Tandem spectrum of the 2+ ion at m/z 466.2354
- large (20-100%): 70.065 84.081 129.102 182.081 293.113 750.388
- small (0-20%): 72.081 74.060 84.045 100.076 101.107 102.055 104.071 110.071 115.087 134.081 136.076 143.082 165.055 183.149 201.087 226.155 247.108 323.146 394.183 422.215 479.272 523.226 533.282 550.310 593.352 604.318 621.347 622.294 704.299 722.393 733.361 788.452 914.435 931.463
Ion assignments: y1 +Y (182.081); y7 (704.299); b5 (479.272); b6 +A (550.310); b7 +A (621.347); b8 +E (750.388); y2-H2O (293.113); b6-NH3 (533.282); b7-NH3 (604.318); b8-NH3 (733.361); a1 (101.107); a7 (593.352); a8 (722.393); p (931.463); internal GGHA (323.146); imm. V (72.081); imm. E-H2O (84.045); imm. K-NH3 (84.081); imm. E (102.055); imm. H (110.071); imm. Y (136.076)
Leading candidate: KVGGHAAEY (very strong)
Mods: none | Elemental formula: C41H62N12O13 | Error: +0.3 ppm | Matched intensity: 57% | Protein: Hemoglobin subunit alpha (HBA, P01966) | Residues: 17-25 | Order not fixed by the main ion series: K1-V2, G3-H5

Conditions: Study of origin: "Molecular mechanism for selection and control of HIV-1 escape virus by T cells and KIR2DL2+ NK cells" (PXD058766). Species listed for the study: Homo sapiens and Human immunodeficiency virus 1. Experimental condition: strain: CD4.221-C*12:02; material: B lymphoblastoid cells; treatment: HIV-1 NL4-3 PolV472A infection; genotype: virus Pol V472A mutant; time: 3 days post infection; extract: HLA class I peptides (W6/32 immunoprecipitation); fraction: even fraction pool. The workflow contained no protease digestion step. Instrument of acquisition: Q Exactive HF.